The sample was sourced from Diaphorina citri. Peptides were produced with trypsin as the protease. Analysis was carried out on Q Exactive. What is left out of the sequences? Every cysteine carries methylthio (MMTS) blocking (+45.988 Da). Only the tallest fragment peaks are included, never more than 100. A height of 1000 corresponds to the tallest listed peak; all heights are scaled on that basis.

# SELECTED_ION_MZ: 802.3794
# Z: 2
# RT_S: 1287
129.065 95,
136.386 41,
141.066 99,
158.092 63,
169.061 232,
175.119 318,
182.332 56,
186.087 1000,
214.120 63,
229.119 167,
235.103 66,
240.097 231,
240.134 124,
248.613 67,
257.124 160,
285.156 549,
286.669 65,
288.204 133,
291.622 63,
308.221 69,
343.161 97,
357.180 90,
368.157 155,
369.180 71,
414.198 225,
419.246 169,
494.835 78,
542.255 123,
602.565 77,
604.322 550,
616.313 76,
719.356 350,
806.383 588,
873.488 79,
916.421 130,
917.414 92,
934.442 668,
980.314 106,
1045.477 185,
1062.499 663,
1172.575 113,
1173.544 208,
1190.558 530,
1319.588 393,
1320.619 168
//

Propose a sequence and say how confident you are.
1) ANVEQQQSDANMIR: 0.99

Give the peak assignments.
m/z 158.092: a2
m/z 169.061: b2-NH3
m/z 175.119: y1
m/z 186.087: b2
m/z 214.120: internal NV
m/z 229.119: internal VE
m/z 257.124: internal QQ
m/z 285.156: b3
m/z 288.204: y2
m/z 343.161: internal NVE
m/z 414.198: b4
m/z 419.246: y3
m/z 542.255: b5
m/z 604.322: y5
m/z 719.356: y6
m/z 806.383: y7
m/z 916.421: y8-H2O
m/z 917.414: y8-NH3
m/z 934.442: y8
m/z 1045.477: y9-NH3
m/z 1062.499: y9
m/z 1190.558: y10
m/z 1319.588: y11